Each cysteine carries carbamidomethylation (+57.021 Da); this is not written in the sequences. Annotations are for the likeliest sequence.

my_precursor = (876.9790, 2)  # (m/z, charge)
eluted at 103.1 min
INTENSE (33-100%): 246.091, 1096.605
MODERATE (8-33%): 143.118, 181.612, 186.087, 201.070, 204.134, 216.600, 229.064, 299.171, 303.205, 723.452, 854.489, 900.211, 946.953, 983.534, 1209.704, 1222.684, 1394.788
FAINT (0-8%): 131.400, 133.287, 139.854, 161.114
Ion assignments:
186.087  internal-GQ
204.134  y2
229.064  b2-NH3
246.091  b2
299.171  internal-IGQ
303.205  y3
723.452  y7
854.489  y8
983.534  y9
1096.605  y10
1209.704  y11
1394.788  y13
Putative peptide: MNIGQILEMHLGLVGK (99%)
Modified residues: none; Elemental formula: C77H133N21O21S2; Calculated monoisotopic mass: 1751.9426 Da; Explained intensity: 72%; Bonds covered: 9 of 15; Protein's organism: Helicobacter pylori

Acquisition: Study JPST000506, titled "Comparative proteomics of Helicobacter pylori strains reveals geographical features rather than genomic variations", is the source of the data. Recorded for this sample: organism: Helicobacter pylori. The proteins underwent trypsin digestion.